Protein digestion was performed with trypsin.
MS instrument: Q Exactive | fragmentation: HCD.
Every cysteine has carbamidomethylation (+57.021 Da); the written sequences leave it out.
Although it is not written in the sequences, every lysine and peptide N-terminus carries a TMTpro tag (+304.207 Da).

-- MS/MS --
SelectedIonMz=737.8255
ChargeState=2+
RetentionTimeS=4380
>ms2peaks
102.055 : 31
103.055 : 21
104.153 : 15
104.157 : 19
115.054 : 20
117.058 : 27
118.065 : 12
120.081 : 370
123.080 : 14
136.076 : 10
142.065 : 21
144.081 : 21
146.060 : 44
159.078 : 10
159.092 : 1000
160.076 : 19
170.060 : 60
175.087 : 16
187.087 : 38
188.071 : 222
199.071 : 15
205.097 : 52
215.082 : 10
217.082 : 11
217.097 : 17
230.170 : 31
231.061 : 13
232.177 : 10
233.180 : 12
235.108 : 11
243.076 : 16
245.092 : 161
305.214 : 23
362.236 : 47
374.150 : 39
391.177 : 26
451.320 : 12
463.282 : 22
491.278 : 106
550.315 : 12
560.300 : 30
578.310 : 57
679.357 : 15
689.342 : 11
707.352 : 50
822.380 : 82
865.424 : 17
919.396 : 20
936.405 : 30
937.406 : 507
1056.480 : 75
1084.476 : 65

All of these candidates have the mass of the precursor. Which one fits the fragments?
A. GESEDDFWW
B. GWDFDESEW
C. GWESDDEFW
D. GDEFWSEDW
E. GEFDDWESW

Option A.

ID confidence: near certain
Assignments:
mz,ion
102.055,imm. E
120.081,imm. F
159.092,imm. W
187.087,y1-H2O
199.071,internal-ES-H2O
205.097,y1
217.082,internal-ES
231.061,internal-DD
305.214,whole tag
362.236,b1
391.177,y2
463.282,a2
491.278,b2
550.315,a3
560.300,b3-H2O
578.310,b3
679.357,a4
689.342,b4-H2O
707.352,b4
822.380,b5
919.396,b6-H2O
937.406,b6
1056.480,a7
1084.476,b7